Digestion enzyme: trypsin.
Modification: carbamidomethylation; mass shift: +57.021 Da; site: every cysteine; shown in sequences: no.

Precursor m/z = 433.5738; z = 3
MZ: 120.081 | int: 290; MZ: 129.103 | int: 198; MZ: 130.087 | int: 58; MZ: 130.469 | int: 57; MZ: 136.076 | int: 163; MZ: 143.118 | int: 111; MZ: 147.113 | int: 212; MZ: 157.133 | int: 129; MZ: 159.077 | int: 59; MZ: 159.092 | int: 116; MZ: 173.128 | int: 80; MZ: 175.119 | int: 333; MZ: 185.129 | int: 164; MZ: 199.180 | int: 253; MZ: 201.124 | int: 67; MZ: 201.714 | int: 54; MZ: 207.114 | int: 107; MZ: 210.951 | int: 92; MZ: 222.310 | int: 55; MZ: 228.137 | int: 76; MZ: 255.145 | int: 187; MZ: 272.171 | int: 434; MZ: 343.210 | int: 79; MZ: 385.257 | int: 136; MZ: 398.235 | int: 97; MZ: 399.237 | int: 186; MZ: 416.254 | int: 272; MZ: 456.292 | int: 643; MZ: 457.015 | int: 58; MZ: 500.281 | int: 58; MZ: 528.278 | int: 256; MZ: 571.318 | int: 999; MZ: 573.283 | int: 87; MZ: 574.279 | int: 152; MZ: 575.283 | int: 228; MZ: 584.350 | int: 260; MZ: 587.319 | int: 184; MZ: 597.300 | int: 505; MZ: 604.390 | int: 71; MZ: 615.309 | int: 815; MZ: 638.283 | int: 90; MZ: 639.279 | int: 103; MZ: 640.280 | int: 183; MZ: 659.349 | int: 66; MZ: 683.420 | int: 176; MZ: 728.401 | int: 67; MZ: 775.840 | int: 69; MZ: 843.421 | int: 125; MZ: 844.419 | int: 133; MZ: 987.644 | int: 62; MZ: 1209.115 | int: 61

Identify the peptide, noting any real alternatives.
* RLEESLDALPR, near certain

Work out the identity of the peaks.
int(AL-CO) 157.133; int(SL-CO) 173.128; y1+ 175.119; int(AL) 185.129; int(SL) 201.124; y2-NH3+ 255.145; y2+ 272.171; y3+ 385.257; b3+ 399.237; y4+ 456.292; a4+ 500.281; b4+ 528.278; y5+ 571.318; b5-H2O+ 597.300; b5+ 615.309; b6+ 728.401; b7+ 843.421; b7+ 13C 844.419